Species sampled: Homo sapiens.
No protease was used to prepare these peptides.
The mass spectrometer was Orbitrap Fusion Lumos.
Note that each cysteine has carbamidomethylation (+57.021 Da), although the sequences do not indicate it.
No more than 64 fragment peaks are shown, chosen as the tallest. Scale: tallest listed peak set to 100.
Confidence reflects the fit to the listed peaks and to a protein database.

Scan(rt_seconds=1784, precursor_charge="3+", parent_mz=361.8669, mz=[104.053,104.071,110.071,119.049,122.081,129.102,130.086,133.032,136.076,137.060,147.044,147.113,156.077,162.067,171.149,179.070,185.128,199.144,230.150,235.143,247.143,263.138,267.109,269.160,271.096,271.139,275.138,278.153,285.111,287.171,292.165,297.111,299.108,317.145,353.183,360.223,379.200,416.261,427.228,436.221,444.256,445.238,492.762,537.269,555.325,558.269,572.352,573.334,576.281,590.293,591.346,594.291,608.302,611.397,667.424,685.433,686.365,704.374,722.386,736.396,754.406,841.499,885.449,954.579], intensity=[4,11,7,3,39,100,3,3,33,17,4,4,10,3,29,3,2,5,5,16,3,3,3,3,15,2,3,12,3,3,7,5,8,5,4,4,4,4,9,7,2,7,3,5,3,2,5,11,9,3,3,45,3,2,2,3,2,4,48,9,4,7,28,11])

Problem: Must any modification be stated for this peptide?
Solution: No, nothing to report.

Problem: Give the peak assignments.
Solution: 278.153 -> y2 | 379.200 -> y3 | 436.221 -> y4 | 537.269 -> y5 | 594.291 -> y6 | 722.386 -> y7 | 885.449 -> y8 | 492.762 -> y9++ | 199.144 -> b2 | 576.281 -> y6-H2O | 704.374 -> y7-H2O | 353.183 -> y7-NH3++ | 171.149 -> a2 | 269.160 -> KGT-H2O internal | 287.171 -> KGT internal | 317.145 -> GTGT internal | 104.053 -> immonium M | 136.076 -> immonium Y

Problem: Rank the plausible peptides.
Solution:
1. VVYKGTGTKM (prob. 99%)